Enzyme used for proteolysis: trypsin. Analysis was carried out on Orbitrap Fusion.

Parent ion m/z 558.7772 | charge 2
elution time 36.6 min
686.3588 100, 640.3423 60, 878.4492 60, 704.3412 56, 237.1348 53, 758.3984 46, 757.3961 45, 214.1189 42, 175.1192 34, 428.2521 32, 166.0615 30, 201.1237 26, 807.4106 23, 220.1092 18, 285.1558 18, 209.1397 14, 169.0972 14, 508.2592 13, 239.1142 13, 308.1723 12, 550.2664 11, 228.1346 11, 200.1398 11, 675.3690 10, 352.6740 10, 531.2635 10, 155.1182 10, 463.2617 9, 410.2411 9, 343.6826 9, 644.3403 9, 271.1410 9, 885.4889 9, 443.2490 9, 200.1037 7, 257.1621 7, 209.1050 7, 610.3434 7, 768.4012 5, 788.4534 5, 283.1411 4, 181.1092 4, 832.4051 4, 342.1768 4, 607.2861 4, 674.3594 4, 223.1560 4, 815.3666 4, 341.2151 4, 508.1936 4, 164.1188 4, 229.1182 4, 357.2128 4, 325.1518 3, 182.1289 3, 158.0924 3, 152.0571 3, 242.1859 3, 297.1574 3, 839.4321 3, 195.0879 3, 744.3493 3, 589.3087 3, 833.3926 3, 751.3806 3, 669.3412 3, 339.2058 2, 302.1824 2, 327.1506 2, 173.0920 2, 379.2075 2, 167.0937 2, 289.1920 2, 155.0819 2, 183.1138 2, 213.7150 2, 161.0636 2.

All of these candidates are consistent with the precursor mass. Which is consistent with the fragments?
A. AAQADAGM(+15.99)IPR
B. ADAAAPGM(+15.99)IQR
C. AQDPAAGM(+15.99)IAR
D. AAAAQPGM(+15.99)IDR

The answer is AAAAQPGM(+15.99)IDR, option D. Per candidate, the matched b and y ions number 4 for A, 1 for B, 2 for C and 8 for D.

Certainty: high, 99%
Peak identities: 175.1192 (y1); 550.2664 (y4); 607.2861 (y5); 704.3412 (y6); 352.6740 (y6++); 832.4051 (y7); 214.1189 (b3); 285.1558 (b4); 158.0924 (y1-NH3); 640.3423 (y6-CH4SO); 768.4012 (y7-CH4SO); 815.3666 (y7-NH3); 257.1621 (a4)
Probable co-eluting peptide: DLKAPGQAGTR, 2+, precursor 557.30. Ions: 229.1182 (b2); 357.2128 (b3); 428.2521 (b4); 589.3087 (y6); 686.3588 (y7); 757.3961 (y8); 885.4889 (y9)